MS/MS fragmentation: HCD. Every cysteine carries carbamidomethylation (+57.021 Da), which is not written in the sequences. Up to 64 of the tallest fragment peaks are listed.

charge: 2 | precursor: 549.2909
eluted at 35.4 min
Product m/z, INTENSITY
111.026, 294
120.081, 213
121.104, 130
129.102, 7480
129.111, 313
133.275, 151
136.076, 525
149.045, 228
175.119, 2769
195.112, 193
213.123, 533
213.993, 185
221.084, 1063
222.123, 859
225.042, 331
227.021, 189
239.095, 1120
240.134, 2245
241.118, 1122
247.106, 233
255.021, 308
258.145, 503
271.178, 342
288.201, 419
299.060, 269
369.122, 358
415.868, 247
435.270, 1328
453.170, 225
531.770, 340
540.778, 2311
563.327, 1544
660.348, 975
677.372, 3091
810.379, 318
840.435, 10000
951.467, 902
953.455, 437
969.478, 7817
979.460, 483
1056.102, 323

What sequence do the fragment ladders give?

Neutral mass 1096.567 Da (precursor m/z 549.2909, 2+).

The y-ion series, read from the C-terminus, with a start of 19.018 (water plus a proton):
y1 175.119: +156.101 = R
y2 288.201: +113.082 = L/I
y3 435.270: +147.069 = F
y4 563.327: +128.057 = Q
y5 677.372: +114.045 = N
y6 840.435: +163.063 = Y
y7 969.478: +129.043 = E
Last y -> MH+ (whole peptide): 128.10 = K

b ions read from the N-terminal end; the starting point is a proton (1.007):
b2 258.145: +257.138 = maybe E + K, or R + T; order not shown
b ion 810.379: +552.234 = an unread stretch
The whole peptide (MH+ - H2O) lies 269.18 above the last b ion, matching maybe L/I + R; order not shown

The peptide matched here is KEYNQFLR; its mass is calculated as 1096.567 Da. Note that the steps do not separate L from I.

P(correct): 0.99
Peak assignments: {"immonium F": 120.081, "immonium Y": 136.076, "y_1+": 175.119, "b_2-H2O+": 240.134, "b_2-NH3+": 241.118, "b_2+": 258.145, "y_2-NH3+": 271.178, "y_2+": 288.201, "y_3+": 435.270, "p-NH3++": 540.778, "y_4+": 563.327, "y_5-NH3+": 660.348, "y_5+": 677.372, "b_6+": 810.379, "y_6+": 840.435, "y_7-H2O+": 951.467, "y_7+": 969.478}